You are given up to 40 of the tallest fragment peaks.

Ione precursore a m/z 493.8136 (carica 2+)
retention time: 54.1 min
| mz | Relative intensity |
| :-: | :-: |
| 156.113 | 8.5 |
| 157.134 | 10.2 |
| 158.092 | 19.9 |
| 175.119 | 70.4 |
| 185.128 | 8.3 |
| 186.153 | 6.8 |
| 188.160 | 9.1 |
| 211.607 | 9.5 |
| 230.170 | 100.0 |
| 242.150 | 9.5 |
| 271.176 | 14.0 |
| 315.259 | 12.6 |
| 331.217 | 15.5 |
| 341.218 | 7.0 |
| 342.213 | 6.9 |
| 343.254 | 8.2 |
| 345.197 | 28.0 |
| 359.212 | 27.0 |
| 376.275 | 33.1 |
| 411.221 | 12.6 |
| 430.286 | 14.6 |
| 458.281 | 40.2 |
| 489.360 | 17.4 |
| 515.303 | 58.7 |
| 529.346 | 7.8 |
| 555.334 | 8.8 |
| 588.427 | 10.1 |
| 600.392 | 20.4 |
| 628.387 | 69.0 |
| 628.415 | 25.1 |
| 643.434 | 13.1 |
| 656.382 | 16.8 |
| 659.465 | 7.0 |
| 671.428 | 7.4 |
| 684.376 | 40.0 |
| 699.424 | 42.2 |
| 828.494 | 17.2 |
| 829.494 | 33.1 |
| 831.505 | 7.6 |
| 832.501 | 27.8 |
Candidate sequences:
1) [TMT6plex]-EVGLAIR 99%
Modifications: a TMT 6/10/11-plex tag on the N-terminus
Molecular formula: C41[13C]4H80N11[15N]O12
Calculated monoisotopic mass: 985.6123 Da
Precursor error: +0.3 ppm
Matched intensity: 64%
Assigned peaks: 157.134 is int(LA-CO), 158.092 is y1-NH3+, 175.119 is y1+, 185.128 is int(LA), 230.170 is cleaved tag, 242.150 is int(GLA), 271.176 is y2-NH3+, 331.217 is a1+, 341.218 is int(VGLA), 342.213 is y3-NH3+, 359.212 is b1+, 430.286 is a2+, 458.281 is b2+, 515.303 is b3+, 529.346 is y5+, 600.392 is a4+, 628.387 is b4+, 628.415 is y6+, 671.428 is a5+, 699.424 is b5+

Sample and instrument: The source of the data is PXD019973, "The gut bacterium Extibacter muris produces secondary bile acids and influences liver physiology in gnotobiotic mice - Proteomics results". The material is from Mus musculus. Conditions of this sample: material: liver. Digest: trypsin. Instrument | Q Exactive HF.